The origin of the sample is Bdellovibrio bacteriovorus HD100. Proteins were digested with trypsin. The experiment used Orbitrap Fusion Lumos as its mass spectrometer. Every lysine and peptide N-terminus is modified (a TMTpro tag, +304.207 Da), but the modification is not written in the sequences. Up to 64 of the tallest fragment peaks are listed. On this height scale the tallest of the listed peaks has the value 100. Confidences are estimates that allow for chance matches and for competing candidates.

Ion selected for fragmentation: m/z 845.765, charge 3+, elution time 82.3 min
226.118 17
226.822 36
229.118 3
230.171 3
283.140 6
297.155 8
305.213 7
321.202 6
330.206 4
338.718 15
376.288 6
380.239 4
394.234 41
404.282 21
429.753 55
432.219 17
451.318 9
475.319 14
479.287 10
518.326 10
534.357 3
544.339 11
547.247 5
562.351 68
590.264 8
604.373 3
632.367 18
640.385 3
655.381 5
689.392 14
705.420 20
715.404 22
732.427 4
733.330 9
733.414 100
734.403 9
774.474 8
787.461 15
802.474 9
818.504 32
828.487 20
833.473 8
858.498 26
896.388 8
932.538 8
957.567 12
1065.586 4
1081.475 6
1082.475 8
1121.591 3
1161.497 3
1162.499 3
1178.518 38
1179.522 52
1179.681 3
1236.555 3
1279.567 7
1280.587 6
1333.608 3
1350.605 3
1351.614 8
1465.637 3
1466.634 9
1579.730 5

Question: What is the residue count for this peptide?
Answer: Length: 20 residues.

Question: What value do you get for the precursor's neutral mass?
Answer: Result 2534.273 Da; calc: (m/z − 1.00728) × 3.

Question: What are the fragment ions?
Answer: int(PGQ) at 283.140, int(PQA) at 297.155, cleaved tag at 305.213, y3 at 432.219, b2 at 475.319, a3 at 534.357, b3-H2O at 544.339, y4 at 547.247, b3 at 562.351, y5 at 733.330, b5 at 787.461, b6 at 858.498, y6 at 896.388, b7 at 957.567, y8 at 1081.475, y8 iso1 at 1082.475, y9-NH3 at 1161.497, y9-NH3 iso1 at 1162.499, y9 at 1178.518, y9 iso1 at 1179.522, y10 at 1279.567, y11 at 1350.605, y12 at 1465.637

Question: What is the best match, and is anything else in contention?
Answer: GLSPQAVLDATPGQYWDQER
Est. probability: 0.99

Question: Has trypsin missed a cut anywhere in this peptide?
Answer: Missed cleavages: none.